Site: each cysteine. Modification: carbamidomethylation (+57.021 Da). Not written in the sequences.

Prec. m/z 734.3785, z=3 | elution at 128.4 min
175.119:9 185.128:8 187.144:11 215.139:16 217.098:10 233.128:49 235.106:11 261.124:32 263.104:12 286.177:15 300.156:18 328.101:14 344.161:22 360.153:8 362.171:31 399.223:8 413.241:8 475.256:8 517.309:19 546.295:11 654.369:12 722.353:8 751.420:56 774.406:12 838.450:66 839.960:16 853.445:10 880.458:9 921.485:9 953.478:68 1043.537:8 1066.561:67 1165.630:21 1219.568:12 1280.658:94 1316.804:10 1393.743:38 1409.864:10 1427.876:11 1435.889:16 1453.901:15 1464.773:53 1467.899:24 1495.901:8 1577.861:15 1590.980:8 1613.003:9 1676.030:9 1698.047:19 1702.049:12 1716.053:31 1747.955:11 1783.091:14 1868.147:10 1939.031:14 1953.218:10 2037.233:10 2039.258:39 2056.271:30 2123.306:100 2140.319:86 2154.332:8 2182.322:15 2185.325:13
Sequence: FDPYTLAIDVLDSPHTIQR
ID confidence: high, 99%
PTMs: none
Elemental formula: C100H153N25O31
Calculated mass: 2200.1164 Da
Matched intensity: 57%
Protein: Tyrosine 3-monooxygenase (Th, P04177)
Taxon: Rattus norvegicus
Order not fixed by the main ion series: F1-D2, T16-Q18
Peak labels:
  175.119 y1
  517.309 y4
  654.369 y5
  751.420 y6
  838.450 y7
  953.478 y8
  1066.561 y9
  1165.630 y10
  1280.658 y11
  1393.743 y12
  1464.773 y13
  1577.861 y14
  839.960 y15++
  1939.031 y17
  263.104 b2
  360.153 b3
  235.106 a2
  185.128 int. LA
  187.144 int. TL-CO
  215.139 int. TL
  233.128 int. PY-CO
  261.124 int. PY
  286.177 int. TLA
  300.156 int. AID
  344.161 int. PYT-H2O
  362.171 int. PYT
  399.223 int. AIDV
  413.241 int. LAID
  475.256 int. PYTL
  546.295 int. PYTLA

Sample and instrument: The sample was prepared from Rattus norvegicus. The peptides come from proteins digested with trypsin. Analysis was carried out on Q Exactive.